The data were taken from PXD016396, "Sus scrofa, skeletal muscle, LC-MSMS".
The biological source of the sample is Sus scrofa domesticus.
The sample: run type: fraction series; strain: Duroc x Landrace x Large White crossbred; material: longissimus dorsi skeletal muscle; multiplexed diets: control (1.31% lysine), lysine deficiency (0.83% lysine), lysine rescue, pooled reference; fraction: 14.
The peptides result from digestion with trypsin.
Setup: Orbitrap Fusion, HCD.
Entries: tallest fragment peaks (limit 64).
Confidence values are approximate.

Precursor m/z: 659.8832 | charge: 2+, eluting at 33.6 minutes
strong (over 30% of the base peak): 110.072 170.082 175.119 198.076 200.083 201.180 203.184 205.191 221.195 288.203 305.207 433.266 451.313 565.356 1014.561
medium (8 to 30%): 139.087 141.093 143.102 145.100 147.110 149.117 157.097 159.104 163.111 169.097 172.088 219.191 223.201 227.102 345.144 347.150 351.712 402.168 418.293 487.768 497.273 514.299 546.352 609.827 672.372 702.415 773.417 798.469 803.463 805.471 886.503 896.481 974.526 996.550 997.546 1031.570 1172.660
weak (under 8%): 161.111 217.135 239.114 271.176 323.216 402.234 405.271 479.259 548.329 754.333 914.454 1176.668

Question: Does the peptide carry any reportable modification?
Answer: Yes, the following: an iTRAQ 8-plex tag on the N-terminus.

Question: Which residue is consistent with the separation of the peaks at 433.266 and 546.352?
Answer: Peak-to-peak difference 113.086; matches leucine or isoleucine (L/I), residue mass 113.084.

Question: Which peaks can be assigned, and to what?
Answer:
175.119  y1
271.176  y2-17
288.203  y2
405.271  a1
433.266  b1
497.273  y4-17
514.299  y4
546.352  b2
672.372  y6
773.417  y7
805.471  b5
886.503  y8
1031.570  b7

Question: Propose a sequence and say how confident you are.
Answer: (+304.21)-QITGTPEIR
Confidence: secure, 99%

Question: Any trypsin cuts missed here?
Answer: Zero missed sites.

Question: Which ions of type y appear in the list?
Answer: y1, y2, y4, y6, y7 and y8.

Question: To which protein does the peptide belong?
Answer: Titin (A0A480SN35), residues 351 to 359.

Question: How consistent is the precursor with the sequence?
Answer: With a calculated m/z of 659.8852, the error comes to -3.1 ppm.